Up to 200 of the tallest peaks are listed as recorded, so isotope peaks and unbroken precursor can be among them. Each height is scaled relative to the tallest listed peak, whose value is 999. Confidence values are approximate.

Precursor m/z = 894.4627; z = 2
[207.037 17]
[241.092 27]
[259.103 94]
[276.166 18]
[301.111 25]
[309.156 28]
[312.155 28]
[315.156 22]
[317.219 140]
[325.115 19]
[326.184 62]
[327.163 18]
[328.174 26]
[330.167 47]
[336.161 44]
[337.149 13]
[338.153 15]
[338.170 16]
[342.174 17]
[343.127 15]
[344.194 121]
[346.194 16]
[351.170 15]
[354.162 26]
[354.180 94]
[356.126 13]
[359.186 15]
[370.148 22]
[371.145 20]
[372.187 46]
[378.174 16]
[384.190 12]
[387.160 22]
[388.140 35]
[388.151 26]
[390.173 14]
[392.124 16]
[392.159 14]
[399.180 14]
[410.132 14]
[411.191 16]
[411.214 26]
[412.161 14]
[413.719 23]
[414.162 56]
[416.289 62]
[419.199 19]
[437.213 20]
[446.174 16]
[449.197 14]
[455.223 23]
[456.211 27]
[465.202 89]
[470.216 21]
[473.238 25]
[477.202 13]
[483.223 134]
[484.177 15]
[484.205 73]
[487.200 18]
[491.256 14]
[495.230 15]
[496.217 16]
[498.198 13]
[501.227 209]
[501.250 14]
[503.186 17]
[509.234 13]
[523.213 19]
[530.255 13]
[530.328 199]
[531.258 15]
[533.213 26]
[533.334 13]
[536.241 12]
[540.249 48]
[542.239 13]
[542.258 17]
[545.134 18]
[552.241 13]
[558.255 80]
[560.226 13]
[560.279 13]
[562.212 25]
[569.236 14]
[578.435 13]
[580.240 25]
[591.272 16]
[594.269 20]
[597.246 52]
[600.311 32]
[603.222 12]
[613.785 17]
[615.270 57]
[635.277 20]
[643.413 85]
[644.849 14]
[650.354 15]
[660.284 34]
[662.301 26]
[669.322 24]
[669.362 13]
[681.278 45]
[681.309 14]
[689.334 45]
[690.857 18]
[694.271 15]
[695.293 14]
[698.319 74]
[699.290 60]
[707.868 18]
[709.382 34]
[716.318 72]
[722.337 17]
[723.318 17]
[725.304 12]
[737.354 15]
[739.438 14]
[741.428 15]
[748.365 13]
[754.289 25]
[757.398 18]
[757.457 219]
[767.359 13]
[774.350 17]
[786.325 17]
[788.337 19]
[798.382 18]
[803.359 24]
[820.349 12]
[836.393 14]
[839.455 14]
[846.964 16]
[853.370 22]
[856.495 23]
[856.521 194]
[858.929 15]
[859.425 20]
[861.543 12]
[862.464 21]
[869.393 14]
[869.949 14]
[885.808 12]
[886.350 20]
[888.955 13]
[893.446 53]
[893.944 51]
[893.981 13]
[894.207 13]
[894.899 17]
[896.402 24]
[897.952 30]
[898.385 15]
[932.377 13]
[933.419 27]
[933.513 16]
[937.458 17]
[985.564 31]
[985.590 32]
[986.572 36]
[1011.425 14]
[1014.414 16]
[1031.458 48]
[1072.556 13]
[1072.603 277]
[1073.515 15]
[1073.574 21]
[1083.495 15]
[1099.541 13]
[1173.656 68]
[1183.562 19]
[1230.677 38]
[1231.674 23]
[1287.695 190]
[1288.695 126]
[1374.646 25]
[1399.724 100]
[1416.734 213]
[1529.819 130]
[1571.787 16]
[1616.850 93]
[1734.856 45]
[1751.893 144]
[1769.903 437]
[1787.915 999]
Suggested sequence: GNSIEGGTSEVNLNVVAK
Estimated confidence: 99%
Elemental formula: C74H126N22O29
Precursor error: +2.7 ppm
Backbone bonds with an ion: 14 of 17
Protein: Acyl-CoA dehydrogenase (CCNA_02128, A0A0H3CB66)
Observed mass: 1786.911 Da
Residues whose order the peaks leave open: G1-N2, V16-K18
Fragment ions:
p: 1787.915
y10: 1072.603
y7: 757.457
y14: 1416.734
b5: 501.227
y5: 530.328
y8: 856.521
y13: 1287.695
y3: 317.219
b5-H2O: 483.223
y15: 1529.819
y13 13C: 1288.695
a4: 344.194
y14-NH3: 1399.724
b4-H2O: 354.180
b3: 259.103
y16: 1616.850
y6: 643.413
b6: 558.255
b8-H2O: 698.319
b5-NH3: 484.205
b8: 716.318
y11: 1173.656
y4: 416.289
b8-NH3: 699.290
b7: 615.270
b11: 1031.458
b6-H2O: 540.249
internal SIE: 330.167
b4: 372.187
y12: 1230.677
y9 13C: 986.572
y9: 985.564
internal SIE-H2O: 312.155
b3-H2O: 241.092
a5: 473.238
b9: 803.359
y12 13C: 1231.674
b9-NH3: 786.325
internal NLN: 342.174
a6: 530.255

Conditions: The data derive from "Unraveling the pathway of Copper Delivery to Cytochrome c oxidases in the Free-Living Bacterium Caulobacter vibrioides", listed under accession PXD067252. The sample was sourced from Caulobacter vibrioides NA1000. Conditions of this sample: strain: NA1000; material: whole cells. Protease for the digest: trypsin. Spectrometer: timsTOF Pro.